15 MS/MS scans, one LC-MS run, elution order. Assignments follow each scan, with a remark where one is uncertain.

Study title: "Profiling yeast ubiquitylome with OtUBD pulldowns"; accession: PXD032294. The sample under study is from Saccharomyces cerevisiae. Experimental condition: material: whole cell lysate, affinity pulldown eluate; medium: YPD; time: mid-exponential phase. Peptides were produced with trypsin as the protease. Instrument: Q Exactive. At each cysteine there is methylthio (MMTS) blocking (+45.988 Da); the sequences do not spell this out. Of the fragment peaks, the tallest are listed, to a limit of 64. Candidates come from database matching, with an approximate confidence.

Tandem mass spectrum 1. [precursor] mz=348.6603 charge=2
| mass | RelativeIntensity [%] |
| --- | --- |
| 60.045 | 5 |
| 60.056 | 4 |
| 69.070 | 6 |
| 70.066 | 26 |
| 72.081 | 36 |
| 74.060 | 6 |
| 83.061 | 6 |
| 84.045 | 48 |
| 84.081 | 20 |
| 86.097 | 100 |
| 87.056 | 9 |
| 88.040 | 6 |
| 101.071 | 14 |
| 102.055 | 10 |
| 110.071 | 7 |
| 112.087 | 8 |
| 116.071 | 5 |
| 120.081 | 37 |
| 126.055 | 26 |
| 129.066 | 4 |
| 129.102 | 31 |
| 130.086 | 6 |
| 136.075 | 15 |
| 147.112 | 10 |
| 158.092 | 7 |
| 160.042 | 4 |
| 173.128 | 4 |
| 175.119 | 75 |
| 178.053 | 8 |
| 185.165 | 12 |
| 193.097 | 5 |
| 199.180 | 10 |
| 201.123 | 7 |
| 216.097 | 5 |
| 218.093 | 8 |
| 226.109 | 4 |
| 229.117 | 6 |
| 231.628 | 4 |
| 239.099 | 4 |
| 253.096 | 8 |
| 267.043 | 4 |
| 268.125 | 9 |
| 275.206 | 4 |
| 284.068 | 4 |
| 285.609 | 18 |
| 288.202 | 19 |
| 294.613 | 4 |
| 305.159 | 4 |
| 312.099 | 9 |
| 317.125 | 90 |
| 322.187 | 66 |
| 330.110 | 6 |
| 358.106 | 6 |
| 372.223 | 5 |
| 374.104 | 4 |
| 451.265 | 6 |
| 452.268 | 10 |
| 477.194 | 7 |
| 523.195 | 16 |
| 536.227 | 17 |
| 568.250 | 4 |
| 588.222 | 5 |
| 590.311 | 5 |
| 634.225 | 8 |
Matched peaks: -
Plausible peptides: no confident match
Measured neutral mass: 695.306 Da

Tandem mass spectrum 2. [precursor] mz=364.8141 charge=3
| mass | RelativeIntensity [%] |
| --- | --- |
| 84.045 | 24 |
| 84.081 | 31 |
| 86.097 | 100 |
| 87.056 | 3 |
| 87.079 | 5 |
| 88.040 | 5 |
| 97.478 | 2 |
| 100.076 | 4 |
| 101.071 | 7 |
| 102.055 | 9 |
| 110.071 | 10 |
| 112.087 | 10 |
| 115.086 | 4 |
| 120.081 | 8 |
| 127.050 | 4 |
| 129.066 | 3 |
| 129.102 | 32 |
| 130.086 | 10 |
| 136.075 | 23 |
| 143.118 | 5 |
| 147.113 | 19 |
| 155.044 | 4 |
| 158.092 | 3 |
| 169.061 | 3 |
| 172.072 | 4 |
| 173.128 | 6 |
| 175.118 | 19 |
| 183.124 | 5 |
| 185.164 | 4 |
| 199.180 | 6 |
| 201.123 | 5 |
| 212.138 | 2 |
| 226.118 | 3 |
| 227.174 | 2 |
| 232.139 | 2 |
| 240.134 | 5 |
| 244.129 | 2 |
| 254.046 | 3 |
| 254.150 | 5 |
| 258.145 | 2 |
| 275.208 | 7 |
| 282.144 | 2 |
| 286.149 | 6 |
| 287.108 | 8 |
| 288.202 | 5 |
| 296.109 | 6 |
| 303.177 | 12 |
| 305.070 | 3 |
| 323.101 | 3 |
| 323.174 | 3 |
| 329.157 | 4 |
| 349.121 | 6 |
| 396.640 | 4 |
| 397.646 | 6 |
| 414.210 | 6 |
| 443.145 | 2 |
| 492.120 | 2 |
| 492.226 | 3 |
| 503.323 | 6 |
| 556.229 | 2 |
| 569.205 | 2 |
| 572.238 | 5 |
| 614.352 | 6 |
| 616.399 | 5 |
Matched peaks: -
Plausible peptides: unidentified
Measured neutral mass: 1091.420 Da

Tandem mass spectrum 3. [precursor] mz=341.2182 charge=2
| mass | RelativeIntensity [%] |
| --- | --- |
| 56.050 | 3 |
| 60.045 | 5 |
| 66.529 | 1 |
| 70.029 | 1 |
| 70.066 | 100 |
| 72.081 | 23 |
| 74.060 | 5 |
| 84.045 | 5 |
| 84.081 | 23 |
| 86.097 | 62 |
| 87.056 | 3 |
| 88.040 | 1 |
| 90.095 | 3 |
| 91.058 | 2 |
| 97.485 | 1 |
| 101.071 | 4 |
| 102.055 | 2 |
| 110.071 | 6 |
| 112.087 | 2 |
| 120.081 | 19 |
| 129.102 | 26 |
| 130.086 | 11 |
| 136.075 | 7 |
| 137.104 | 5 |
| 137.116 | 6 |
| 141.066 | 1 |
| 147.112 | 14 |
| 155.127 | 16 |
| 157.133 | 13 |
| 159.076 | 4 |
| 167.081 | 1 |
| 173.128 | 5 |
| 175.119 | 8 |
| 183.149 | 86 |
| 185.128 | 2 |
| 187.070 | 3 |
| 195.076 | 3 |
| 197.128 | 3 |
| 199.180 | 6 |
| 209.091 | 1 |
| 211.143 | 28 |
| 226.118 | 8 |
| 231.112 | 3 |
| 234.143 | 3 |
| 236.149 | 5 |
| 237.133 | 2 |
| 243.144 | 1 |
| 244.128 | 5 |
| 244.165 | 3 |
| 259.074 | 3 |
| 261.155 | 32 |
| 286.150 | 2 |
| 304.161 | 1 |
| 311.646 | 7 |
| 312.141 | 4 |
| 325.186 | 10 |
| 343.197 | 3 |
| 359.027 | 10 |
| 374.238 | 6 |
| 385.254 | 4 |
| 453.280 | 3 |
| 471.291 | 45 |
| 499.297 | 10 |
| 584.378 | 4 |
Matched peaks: -
Plausible peptides: no peptide assigned
Measured neutral mass: 680.422 Da

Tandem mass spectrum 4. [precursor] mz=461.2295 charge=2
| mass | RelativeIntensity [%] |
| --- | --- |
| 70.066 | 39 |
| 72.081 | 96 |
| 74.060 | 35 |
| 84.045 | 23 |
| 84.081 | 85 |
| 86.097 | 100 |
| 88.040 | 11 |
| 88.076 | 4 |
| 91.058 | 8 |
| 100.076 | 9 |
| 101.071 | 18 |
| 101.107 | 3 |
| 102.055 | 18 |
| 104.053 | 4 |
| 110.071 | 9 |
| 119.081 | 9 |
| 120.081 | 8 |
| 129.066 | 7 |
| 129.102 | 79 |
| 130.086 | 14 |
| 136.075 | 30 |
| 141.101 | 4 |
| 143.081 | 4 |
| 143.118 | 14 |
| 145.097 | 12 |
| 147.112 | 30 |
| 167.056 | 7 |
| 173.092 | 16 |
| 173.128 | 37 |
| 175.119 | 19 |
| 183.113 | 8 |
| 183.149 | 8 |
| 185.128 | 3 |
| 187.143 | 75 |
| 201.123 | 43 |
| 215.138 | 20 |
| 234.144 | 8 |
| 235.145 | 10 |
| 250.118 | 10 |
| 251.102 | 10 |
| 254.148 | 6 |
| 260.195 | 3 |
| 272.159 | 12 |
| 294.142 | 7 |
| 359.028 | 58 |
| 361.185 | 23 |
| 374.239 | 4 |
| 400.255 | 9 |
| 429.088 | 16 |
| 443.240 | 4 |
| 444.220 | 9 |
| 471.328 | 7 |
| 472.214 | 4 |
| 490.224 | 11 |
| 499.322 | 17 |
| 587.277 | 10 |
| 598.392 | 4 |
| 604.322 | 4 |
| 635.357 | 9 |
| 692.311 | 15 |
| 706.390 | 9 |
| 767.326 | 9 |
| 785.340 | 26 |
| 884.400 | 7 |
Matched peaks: -
Plausible peptides: unassigned
Measured neutral mass: 920.444 Da

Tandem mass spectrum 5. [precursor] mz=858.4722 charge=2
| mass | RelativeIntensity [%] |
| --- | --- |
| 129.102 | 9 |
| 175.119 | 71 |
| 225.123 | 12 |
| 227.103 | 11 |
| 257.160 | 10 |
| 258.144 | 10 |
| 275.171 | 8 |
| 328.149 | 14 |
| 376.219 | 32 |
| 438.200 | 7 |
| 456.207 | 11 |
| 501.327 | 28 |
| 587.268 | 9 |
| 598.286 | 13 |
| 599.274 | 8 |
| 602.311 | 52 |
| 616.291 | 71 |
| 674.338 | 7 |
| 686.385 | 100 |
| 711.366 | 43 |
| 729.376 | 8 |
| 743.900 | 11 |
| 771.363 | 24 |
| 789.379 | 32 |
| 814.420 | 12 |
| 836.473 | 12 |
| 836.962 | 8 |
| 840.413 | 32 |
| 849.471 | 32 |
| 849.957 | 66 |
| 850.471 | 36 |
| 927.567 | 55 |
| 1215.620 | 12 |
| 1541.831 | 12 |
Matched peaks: -
Plausible peptides: unknown
Measured neutral mass: 1714.930 Da

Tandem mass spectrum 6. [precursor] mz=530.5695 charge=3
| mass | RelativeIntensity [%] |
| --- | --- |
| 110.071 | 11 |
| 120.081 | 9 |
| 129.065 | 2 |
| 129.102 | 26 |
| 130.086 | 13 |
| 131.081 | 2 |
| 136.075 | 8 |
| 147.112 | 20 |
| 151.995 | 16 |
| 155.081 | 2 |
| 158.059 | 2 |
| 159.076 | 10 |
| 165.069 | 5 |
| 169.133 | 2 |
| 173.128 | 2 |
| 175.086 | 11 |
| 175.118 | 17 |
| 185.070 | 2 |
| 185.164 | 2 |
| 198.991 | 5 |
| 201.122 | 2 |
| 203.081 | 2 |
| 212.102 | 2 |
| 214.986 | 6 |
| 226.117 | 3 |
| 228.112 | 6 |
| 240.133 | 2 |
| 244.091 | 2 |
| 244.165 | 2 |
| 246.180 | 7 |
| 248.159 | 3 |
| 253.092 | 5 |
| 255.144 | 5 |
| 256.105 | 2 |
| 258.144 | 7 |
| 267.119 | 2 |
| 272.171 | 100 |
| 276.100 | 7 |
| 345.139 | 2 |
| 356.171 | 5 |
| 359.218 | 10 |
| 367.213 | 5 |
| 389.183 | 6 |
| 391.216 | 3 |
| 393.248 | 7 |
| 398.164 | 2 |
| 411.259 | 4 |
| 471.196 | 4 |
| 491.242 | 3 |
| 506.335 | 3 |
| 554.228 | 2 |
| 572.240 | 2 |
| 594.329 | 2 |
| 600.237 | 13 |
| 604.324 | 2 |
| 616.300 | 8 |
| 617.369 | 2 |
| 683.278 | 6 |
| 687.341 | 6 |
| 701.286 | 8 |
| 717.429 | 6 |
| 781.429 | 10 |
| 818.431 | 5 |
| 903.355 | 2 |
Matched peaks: -
Plausible peptides: unknown
Measured neutral mass: 1588.687 Da

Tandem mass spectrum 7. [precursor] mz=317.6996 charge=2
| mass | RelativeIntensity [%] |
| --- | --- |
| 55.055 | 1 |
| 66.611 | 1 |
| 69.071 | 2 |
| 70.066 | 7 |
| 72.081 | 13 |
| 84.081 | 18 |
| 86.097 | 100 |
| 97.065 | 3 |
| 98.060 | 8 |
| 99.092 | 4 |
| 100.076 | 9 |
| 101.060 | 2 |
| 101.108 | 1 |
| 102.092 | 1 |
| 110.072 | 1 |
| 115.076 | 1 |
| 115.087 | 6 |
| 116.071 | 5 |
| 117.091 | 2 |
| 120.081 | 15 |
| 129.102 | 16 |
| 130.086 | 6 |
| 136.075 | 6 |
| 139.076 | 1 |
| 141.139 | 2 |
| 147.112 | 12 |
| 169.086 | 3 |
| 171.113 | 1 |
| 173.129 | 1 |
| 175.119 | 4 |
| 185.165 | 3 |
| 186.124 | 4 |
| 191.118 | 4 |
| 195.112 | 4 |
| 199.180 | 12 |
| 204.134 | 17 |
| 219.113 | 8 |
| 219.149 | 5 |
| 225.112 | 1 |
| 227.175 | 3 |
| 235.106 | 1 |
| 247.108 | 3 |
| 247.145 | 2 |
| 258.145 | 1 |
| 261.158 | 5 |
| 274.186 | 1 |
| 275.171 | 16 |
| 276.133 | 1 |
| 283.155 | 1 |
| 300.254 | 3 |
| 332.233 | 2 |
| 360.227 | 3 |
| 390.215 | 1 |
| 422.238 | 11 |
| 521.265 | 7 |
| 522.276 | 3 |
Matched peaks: -
Plausible peptides: no reliable match
Measured neutral mass: 633.385 Da

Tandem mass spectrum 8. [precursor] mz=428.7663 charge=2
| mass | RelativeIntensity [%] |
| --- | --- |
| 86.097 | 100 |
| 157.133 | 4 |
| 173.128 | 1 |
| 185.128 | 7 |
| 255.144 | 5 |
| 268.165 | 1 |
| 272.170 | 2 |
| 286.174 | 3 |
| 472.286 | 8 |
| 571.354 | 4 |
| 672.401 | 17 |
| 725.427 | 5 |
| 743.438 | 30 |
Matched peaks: 272.170 -> y2+ +PR; 743.438 -> y6+; 472.286 -> b4+; 255.144 -> y2-NH3+; 725.427 -> y6-H2O+; 86.097 -> imm. L/I
Plausible peptides:
1) IKETLPR, 0.50
Measured neutral mass: 855.518 Da

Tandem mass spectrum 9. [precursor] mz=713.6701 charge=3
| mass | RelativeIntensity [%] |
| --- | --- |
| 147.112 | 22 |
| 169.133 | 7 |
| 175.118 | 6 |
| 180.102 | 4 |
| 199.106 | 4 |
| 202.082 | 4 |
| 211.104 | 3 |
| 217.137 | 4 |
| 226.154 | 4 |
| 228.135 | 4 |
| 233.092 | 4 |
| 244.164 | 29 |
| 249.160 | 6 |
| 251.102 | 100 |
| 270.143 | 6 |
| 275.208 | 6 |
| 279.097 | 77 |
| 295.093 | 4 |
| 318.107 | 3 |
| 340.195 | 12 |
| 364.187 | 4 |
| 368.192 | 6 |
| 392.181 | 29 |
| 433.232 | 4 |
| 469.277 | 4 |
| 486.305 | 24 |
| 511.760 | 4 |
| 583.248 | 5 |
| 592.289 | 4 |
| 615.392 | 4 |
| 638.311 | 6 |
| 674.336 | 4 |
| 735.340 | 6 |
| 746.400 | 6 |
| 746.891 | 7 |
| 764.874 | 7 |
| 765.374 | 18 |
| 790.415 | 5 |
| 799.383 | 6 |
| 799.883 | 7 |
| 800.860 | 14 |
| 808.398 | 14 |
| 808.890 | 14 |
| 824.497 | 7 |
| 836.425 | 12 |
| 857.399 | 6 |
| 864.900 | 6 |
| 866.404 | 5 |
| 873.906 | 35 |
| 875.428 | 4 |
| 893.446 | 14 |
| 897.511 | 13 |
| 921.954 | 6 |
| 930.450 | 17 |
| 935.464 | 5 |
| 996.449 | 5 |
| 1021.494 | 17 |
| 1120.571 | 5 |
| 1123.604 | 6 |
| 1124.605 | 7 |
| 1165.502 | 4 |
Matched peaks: -
Plausible peptides: unknown
Measured neutral mass: 2137.988 Da

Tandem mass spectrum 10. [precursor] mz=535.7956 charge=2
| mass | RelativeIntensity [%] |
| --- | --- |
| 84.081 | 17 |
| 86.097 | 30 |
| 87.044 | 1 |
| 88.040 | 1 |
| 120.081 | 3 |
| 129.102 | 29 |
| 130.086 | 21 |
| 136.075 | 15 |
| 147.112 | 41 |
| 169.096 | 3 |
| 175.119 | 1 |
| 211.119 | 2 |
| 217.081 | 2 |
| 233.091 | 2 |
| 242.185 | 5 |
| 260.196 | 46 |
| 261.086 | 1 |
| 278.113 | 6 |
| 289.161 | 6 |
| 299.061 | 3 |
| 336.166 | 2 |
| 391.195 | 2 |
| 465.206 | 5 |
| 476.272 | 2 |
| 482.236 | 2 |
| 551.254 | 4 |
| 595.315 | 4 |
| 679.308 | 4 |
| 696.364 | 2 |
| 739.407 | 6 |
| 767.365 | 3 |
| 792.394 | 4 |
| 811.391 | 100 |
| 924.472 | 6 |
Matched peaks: -
Plausible peptides: unassigned
Measured neutral mass: 1069.577 Da

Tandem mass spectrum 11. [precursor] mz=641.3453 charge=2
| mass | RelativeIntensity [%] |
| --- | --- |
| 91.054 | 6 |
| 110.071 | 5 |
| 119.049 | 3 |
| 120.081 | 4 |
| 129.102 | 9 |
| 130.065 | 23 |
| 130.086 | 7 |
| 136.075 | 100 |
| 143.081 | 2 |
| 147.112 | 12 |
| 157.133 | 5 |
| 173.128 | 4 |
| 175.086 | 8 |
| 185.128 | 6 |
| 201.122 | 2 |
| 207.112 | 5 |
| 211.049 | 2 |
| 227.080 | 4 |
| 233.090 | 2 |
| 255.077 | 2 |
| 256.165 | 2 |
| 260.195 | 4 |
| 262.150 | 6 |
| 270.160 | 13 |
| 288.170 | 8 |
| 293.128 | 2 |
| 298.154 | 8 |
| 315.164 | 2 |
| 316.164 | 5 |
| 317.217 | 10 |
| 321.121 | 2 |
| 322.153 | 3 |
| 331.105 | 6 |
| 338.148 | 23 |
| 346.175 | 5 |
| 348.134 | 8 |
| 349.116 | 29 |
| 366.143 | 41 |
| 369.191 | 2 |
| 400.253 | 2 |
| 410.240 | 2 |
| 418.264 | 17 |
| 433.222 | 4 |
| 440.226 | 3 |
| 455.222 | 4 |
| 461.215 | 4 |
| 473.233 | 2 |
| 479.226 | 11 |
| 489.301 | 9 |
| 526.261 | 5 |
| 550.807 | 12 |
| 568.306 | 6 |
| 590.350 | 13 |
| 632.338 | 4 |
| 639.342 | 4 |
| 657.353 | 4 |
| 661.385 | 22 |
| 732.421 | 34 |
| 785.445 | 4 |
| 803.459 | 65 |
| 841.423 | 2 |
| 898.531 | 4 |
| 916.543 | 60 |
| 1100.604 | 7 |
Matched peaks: -
Plausible peptides: not identified
Measured neutral mass: 1280.676 Da

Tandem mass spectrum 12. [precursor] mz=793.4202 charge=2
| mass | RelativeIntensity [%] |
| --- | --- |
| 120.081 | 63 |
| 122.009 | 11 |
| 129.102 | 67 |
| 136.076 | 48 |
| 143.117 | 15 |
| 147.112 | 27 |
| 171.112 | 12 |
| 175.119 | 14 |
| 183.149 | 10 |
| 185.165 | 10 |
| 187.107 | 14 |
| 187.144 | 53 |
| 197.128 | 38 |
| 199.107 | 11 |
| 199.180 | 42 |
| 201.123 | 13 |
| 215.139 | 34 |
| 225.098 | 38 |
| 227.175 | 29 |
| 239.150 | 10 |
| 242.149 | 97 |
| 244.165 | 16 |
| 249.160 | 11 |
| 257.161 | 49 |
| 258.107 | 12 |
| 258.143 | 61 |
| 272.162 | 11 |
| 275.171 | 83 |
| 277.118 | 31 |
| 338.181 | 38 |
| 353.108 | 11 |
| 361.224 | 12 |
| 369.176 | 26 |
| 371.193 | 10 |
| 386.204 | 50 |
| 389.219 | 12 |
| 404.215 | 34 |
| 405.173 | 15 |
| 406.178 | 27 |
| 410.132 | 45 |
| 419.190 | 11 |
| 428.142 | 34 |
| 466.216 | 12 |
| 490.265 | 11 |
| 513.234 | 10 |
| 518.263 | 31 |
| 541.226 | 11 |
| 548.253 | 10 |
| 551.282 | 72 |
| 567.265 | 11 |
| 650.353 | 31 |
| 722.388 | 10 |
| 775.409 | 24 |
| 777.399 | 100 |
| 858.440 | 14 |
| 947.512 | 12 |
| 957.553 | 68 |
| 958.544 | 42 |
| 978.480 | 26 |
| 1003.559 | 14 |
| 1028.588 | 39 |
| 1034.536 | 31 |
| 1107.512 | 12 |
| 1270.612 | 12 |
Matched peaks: -
Plausible peptides: not identified
Measured neutral mass: 1584.826 Da

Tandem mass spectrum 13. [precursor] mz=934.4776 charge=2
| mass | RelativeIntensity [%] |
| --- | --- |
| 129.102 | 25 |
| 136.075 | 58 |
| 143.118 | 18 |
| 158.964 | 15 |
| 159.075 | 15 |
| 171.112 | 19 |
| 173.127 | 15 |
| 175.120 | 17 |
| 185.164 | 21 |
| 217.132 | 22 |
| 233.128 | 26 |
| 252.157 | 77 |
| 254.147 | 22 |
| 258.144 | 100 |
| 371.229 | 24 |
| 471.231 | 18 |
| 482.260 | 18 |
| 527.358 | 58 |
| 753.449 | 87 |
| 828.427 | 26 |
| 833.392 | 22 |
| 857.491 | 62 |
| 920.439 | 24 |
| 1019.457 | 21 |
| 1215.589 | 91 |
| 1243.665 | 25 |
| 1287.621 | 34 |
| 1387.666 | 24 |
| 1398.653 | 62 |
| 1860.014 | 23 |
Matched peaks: -
Plausible peptides: no reliable match
Measured neutral mass: 1866.941 Da

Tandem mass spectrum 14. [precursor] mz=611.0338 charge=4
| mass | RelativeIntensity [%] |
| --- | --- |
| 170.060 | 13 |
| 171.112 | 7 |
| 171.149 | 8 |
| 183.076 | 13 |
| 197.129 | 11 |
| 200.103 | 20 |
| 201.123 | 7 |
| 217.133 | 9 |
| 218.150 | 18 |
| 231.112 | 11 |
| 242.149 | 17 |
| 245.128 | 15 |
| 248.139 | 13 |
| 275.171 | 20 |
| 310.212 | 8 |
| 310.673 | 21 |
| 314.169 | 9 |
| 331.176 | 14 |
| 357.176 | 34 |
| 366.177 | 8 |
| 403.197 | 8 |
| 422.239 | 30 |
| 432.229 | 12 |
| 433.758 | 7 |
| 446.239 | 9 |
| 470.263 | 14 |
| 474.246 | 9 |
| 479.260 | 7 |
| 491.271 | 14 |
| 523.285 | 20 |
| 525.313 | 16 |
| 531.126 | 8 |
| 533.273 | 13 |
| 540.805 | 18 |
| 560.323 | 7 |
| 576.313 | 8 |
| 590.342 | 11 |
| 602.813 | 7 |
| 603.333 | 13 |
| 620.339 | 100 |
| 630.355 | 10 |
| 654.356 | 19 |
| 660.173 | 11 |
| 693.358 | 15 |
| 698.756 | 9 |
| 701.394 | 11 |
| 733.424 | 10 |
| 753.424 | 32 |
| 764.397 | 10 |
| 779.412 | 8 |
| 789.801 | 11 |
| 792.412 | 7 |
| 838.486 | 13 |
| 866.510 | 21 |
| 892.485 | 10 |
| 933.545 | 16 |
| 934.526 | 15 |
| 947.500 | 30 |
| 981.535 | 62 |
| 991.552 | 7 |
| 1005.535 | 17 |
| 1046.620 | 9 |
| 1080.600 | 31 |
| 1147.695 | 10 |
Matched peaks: -
Plausible peptides: no reliable match
Measured neutral mass: 2440.106 Da

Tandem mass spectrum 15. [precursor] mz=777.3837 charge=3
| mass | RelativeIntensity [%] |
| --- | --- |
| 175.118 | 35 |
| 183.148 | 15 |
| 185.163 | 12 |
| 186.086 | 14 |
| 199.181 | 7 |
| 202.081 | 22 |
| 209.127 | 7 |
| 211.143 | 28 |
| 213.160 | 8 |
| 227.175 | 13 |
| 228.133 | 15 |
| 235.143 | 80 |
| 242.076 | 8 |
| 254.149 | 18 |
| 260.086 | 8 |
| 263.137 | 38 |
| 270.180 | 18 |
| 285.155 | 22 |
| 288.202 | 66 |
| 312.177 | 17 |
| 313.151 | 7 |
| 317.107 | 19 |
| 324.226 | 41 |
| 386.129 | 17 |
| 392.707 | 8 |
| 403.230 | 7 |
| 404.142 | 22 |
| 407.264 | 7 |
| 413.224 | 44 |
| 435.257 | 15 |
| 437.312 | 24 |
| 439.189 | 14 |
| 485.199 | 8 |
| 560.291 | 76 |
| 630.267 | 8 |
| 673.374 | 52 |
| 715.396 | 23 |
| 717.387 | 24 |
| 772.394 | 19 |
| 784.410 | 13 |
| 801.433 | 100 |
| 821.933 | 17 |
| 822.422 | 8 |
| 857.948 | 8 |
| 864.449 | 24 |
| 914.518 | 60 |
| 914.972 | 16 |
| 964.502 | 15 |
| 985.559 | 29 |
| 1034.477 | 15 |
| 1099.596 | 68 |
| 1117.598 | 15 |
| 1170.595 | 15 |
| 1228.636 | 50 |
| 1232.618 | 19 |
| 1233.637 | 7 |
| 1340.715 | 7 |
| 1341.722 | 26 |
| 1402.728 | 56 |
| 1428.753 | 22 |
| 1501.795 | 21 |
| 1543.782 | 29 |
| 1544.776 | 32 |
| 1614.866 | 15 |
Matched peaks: -
Plausible peptides: no confident match
Measured neutral mass: 2329.129 Da